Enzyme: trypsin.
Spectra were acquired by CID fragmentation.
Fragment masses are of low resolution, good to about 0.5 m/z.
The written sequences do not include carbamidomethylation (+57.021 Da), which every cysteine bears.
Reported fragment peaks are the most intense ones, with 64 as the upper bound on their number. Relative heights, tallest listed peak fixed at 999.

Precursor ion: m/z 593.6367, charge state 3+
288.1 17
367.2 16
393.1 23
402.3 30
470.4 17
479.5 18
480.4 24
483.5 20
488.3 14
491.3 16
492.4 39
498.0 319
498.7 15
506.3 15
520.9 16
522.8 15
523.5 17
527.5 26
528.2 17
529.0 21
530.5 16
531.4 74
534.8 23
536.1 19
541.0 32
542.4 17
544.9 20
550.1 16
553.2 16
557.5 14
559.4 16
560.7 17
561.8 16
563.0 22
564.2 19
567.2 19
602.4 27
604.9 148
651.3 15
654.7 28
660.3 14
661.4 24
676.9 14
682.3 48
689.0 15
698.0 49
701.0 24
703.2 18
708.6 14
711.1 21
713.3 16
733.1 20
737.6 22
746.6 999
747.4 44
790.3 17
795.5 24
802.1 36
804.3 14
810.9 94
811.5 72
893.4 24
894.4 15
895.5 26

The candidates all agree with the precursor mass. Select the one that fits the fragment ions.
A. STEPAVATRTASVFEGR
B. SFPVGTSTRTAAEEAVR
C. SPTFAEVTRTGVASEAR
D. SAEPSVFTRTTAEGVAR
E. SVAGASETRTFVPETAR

Candidate D, SAEPSVFTRTTAEGVAR. The b and y ions that match come to 2 for A, 2 for B, 4 for C, 14 for D and 4 for E.

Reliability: very strong
Interpreted peaks:
402.3 y4
498.0 y14+++
602.4 y6
604.9 y11++
654.7 y12++
698.0 y13++
746.6 y14++
810.9 y15++